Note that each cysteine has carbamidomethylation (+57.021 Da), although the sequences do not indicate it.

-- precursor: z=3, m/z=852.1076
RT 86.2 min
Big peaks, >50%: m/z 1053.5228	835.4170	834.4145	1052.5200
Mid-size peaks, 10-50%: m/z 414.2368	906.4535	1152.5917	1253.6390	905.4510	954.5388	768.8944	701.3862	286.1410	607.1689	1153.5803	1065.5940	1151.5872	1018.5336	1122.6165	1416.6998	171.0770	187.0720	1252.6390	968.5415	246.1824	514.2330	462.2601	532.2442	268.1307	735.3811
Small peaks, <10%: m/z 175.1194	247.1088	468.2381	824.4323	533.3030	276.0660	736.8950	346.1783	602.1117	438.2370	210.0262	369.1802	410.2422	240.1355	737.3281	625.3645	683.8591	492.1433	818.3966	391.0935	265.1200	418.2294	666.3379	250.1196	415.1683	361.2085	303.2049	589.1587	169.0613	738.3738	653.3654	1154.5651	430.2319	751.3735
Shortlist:
* GPQGQPGLP(+15.99)GLP(+15.99)GPM(+15.99)GPPGLP(+15.99)GIDGVK - 15%
* GPQGQP(+15.99)GLPGLP(+15.99)GPM(+15.99)GPPGLP(+15.99)GIDGVK - 10%
* GPQGQPGLP(+15.99)GLP(+15.99)GP(+15.99)MGPPGLP(+15.99)GIDGVK - 5%
Fragment ions (top candidate):
246.18,y2
303.20,y3
418.23,y4
701.39,y7
968.54,y10
1065.59,y11
533.30,y11^2+
1122.62,y12
683.86,y14^2+
768.89,y16^2+
735.38,b8
905.45,b10
1018.53,b11
1252.64,y13-NH3
736.90,y16-CH4SO^2+

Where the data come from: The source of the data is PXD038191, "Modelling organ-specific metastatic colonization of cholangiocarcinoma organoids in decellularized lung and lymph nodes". The analysed material came from Homo sapiens. Digest: trypsin. These are HCD spectra acquired on Orbitrap Fusion Lumos.